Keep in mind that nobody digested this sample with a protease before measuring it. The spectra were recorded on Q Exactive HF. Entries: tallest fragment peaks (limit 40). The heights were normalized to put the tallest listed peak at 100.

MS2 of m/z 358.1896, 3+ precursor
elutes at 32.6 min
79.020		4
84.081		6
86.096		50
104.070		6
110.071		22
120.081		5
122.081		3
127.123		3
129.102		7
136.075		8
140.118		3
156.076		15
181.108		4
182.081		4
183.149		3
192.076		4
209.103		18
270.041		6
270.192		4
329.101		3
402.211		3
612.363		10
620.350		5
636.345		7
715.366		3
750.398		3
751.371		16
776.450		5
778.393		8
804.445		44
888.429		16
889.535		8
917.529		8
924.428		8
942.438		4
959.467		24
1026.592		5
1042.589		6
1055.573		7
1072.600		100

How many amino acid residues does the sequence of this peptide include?
Peptide length = 9 residues.

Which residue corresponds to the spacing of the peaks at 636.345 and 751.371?
The residue matching the gap of 115.026 is aspartate (D), residue mass 115.027.

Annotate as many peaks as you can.
182.081 = y1, 636.345 = y5, 751.371 = y6, 888.429 = y7, 959.467 = y8, 778.393 = b7, 942.438 = y8-NH3, 750.398 = a7, 86.096 = imm. L/I, 110.071 = imm. H, 136.075 = imm. Y

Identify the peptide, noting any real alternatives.
IAHDGQRIY
Conf.: 0.99

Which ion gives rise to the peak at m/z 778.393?
m/z 778.393 represents b7, namely the first 7 residues (IAHDGQR), charge 1+.

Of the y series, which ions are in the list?
y1, y5, y6, y7 and y8.

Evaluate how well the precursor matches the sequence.
The computed m/z is 358.1893; the error is therefore +0.8 ppm.